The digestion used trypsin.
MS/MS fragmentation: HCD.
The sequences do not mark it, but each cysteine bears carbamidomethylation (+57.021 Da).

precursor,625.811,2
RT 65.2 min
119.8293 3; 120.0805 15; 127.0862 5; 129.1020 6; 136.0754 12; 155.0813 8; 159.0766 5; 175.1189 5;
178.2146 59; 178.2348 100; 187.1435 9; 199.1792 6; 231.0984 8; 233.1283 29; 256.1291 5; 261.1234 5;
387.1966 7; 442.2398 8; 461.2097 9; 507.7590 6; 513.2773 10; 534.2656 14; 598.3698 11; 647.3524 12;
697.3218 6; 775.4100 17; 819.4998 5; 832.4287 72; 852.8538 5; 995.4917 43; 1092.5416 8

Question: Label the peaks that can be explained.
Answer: y2 at 231.0984, y3 at 387.1966, y4 at 534.2656, y5 at 647.3524, y6 at 775.4100, y7 at 832.4287, y8 at 995.4917, y9 at 1092.5416, b2 at 159.0766, b3 at 256.1291, internal GP-28 at 127.0862, internal GP at 155.0813, internal PY-28 at 233.1283, internal PY at 261.1234, immonium F at 120.0805, immonium Y at 136.0754

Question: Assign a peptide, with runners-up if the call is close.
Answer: TGPYGQIFRPD (confidence 0.99)

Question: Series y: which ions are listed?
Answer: y2, y3, y4, y5, y6, y7, y8 and y9.